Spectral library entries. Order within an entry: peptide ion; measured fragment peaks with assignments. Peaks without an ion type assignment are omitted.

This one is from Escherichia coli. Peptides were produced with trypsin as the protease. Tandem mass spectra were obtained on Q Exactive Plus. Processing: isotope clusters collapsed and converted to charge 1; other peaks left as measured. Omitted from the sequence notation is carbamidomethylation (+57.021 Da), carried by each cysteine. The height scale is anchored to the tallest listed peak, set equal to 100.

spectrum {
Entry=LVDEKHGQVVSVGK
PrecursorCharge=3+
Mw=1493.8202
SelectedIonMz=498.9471
#,m/z,int,ion
1,129.102,25,y1-H2O
2,130.086,4,y1-NH3
3,147.113,6,y1
4,185.165,51,a2
5,187.106,3,y2-NH3
6,204.134,9,y2
7,213.160,16,b2
8,455.762,8,y9++
9,519.807,4,y10++
10,584.329,5,y11++
11,691.373,29,y13++
12,910.512,9,y9
13,1282.674,100,y12
}
Reliability: 99%